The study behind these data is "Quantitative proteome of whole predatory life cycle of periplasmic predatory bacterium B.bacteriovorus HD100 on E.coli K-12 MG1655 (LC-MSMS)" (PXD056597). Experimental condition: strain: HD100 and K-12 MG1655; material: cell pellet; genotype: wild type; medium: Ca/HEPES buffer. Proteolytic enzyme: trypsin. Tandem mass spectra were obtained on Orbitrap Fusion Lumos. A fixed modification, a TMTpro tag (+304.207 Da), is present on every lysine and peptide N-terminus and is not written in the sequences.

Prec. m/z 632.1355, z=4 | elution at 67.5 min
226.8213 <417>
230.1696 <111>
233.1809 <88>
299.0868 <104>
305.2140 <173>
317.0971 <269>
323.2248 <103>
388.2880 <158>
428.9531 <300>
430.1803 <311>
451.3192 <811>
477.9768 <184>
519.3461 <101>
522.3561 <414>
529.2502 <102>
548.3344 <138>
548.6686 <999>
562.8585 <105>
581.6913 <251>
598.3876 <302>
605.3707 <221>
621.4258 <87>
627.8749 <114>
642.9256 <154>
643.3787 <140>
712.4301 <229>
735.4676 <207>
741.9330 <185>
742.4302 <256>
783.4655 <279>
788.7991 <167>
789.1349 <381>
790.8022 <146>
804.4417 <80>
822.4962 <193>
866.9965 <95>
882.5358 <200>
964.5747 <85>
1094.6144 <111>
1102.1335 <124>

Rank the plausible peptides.
1) KKDFPDVANFK - 0.99

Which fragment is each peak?
- y1 +K, 451.3192
- y2 +F, 598.3876
- y3 +N, 712.4301
- y4 +A, 783.4655
- y5 +V, 882.5358
- y7 +PD, 1094.6144
- b3++ +KKD, 642.9256
- b3+++, 428.9531
- b4+++ +F, 477.9768
- b6++ +PD, 822.4962
- b6+++, 548.6686
- b7+++ +V, 581.6913
- b8+++ +A, 605.3707
- b9++ +N, 964.5747
- b9+++, 643.3787
- p-NH3++++, 627.8749
- int(KD), 548.3344
- whole tag, 305.2140

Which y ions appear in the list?
y1, y2, y3, y4, y5 and y7.

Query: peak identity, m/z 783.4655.
Ion y4 is the peak at m/z 783.4655: the last 4 residues (ANFK), charge 1+.

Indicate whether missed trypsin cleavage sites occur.
Cleavage was missed after K1 and K2, for a total of 2.

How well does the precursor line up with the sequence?
Theoretical m/z = 632.1363, thus error = -1.2 ppm.